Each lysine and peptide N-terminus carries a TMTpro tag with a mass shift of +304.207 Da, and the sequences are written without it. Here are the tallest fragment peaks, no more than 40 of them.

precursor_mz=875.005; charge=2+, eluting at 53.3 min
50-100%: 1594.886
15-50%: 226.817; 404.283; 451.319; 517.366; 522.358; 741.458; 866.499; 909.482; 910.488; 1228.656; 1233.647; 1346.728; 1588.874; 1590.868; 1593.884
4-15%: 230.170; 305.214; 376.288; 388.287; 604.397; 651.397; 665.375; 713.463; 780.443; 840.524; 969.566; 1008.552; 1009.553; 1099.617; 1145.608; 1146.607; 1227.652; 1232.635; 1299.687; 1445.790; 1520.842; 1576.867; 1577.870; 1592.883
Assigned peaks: y1 +K = 451.319, y2 +A = 522.358, y3 +E = 651.397, y4 +E = 780.443, y5 +E = 909.482, y6 +V = 1008.552, y7 +H = 1145.608, y8 +S = 1232.635, b1 +V = 404.283, b2 +I = 517.366, b3 +S = 604.397, b4 +H = 741.458, b5 +V = 840.524, b6 +E = 969.566, b8 +EE = 1227.652, a1 = 376.288, a4 = 713.463, tag ion = 305.214, y5 isotope = 910.488, y7 isotope = 1146.607
Sequence: VISHVEEEAK (prob. 99%)
PTMs: only the fixed ones | Backbone bonds with an ion: 9 of 9 | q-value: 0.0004 | Measured neutral mass: 1747.995 Da

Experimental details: Digestion enzyme: trypsin. The instrument in this experiment was Orbitrap Fusion Lumos.